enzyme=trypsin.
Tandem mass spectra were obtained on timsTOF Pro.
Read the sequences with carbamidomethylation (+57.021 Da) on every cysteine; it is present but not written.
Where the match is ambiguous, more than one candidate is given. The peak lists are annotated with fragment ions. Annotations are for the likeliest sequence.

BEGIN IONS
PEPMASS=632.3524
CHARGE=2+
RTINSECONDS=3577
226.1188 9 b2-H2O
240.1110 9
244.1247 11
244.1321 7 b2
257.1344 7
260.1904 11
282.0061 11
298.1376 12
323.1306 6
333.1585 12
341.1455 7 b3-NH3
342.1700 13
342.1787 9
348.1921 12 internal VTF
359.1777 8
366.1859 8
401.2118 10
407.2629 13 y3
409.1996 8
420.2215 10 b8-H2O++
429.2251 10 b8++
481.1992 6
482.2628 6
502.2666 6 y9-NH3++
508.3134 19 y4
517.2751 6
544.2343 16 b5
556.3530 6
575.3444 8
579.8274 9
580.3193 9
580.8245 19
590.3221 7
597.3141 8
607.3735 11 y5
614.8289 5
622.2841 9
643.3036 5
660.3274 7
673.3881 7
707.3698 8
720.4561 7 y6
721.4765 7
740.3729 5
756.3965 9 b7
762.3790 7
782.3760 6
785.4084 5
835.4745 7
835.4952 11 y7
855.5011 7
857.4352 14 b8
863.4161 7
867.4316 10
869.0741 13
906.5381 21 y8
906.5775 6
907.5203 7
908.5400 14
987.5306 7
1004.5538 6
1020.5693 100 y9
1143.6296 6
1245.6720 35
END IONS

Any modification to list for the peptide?
Nope.

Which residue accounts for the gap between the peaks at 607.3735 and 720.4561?
The match is leucine or isoleucine (L/I): gap 113.0826, residue mass 113.0841.

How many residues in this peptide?
A total of 11 residues.

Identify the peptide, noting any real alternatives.
DKNADIVTFLK
P(correct): 99%
Also possible: none

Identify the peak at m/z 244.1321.
The m/z 244.1321 peak is b2, meaning the first 2 residues (DK), charge 1+.